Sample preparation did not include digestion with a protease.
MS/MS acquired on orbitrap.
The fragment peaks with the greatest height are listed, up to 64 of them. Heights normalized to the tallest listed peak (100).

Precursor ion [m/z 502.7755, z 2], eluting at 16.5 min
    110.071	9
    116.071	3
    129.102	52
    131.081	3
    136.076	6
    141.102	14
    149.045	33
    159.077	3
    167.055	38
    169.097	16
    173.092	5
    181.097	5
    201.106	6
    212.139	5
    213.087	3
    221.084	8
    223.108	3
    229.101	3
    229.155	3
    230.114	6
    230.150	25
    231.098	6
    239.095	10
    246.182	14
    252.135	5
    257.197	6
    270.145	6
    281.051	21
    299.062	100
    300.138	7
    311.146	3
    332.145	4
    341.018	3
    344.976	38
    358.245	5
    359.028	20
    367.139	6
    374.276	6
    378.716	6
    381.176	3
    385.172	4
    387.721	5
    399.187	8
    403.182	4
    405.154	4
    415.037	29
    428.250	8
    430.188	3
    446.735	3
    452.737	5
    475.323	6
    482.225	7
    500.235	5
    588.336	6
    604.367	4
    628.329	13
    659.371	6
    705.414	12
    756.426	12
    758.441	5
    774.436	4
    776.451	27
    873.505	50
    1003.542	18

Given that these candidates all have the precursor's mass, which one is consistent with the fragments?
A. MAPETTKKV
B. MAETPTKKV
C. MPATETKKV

MPATETKKV, choice C.

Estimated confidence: 99%
Fragment matches: 873.505 = y8 | 776.451 = y7 | 246.182 = y2 | 705.414 = y6 | 428.250 = y8-H2O^2 | 300.138 = b3 | 475.323 = y4 | 374.276 = y3 | 201.106 = a2 | 758.441 = y7-H2O | 604.367 = y5 | 229.155 = y2-NH3 | 229.101 = b2